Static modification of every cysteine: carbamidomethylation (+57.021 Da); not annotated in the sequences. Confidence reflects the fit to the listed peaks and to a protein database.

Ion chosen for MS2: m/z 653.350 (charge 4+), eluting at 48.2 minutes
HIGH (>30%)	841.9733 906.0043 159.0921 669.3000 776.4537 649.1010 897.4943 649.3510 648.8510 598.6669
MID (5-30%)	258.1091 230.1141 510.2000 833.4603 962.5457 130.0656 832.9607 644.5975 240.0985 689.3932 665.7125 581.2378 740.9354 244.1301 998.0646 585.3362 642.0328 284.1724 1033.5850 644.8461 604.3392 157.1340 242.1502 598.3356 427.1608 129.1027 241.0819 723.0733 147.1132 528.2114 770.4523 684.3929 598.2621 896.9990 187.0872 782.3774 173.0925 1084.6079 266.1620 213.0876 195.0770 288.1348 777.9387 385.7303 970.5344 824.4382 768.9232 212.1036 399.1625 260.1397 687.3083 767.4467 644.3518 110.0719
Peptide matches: {"QEWTAAIQMAIRLQAEGKTSLHK": 0.99}
Elemental formula: C114H188N34O34S
Bond coverage: 15 of 22
From protein: Differentially expressed in FDCP 6 homolog (DEF6, Q9H4E7)
Residues: 301-323
Measured neutral mass: 2609.371 Da
Assignments:
m/z 110.0719: imm(H)
m/z 129.1027: y1-H2O
m/z 147.1132: y1
m/z 159.0921: imm(W)
m/z 173.0925: int. TA
m/z 230.1141: a2
m/z 240.0985: b2-H2O
m/z 241.0819: b2-NH3
m/z 242.1502: int. IQ
m/z 244.1301: int. TAA
m/z 258.1091: b2
m/z 260.1397: int. WT-CO
m/z 266.1620: y2-H2O
m/z 284.1724: y2
m/z 288.1348: int. WT
m/z 385.7303: y7++
m/z 427.1608: b3-NH3
m/z 528.2114: b4-NH3
m/z 585.3362: y5
m/z 598.2621: b5-H2O
m/z 604.3392: y16+++
m/z 642.0328: y17+++
m/z 648.8510: precursor-H2O++++
m/z 649.1010: precursor-NH3++++
m/z 649.3510: precursor-NH3++++ 13C
m/z 665.7125: y18+++
m/z 669.3000: b6-H2O
m/z 684.3929: y12++
m/z 687.3083: b6
m/z 689.3932: y19+++
m/z 723.0733: y20+++
m/z 740.9354: y13++
m/z 767.4467: y14-H2O++
m/z 770.4523: y7
m/z 776.4537: y14++
m/z 782.3774: b7-H2O
m/z 832.9607: y15-H2O++
m/z 833.4603: y15-NH3++
m/z 841.9733: y15++
m/z 896.9990: y16-H2O++
m/z 897.4943: y16-NH3++
m/z 906.0043: y16++
m/z 962.5457: y17++
m/z 970.5344: y9
m/z 998.0646: y18++
m/z 1033.5850: y19++

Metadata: This one is from Homo sapiens. Cleaved with trypsin. Fragmented by HCD.